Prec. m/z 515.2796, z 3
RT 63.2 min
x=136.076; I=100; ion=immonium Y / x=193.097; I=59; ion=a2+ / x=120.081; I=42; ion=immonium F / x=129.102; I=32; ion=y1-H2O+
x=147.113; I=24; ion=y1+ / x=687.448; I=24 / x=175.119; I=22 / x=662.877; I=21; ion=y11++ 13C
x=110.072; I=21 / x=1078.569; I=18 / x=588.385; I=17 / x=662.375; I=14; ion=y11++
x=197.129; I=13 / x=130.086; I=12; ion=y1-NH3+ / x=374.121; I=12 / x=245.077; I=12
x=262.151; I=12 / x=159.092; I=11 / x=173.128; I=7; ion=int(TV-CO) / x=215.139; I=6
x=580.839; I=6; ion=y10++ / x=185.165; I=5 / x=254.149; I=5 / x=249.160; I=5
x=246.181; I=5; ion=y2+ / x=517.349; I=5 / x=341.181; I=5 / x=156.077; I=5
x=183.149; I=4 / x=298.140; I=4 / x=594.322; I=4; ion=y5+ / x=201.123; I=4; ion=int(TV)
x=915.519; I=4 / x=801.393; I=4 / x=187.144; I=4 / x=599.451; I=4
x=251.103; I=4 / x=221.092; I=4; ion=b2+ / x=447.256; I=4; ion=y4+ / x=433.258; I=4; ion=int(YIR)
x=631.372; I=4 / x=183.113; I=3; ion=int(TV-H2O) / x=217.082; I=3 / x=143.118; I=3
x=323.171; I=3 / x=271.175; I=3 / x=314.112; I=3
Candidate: GYYIRPTVFSNVK, probability 99%
Elemental formula: C73H110N18O19
Calculated monoisotopic mass: 1542.8195 Da
Intensity explained: 58%
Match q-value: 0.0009
From protein: Aldehyde dehydrogenase family 2 member B7d (ADH2B7d, A0A3Q7H4T5)
Location: 406-418
Organism: Solanum lycopersicum
Precursor neutral mass: 1542.817 Da
Stretches of unproven order: G1-Y2, I4-V8, S10-N11

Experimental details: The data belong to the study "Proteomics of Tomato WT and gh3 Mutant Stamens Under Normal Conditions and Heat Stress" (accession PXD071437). The sample under study is from Solanum lycopersicum. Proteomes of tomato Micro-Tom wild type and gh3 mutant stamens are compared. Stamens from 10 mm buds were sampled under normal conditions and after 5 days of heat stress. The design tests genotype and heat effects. Recorded for this sample: strain: Micro-Tom; material: stamens from 10 mm floral buds. Enzymatic digestion was performed using trypsin. For these measurements the instrument was Q Exactive.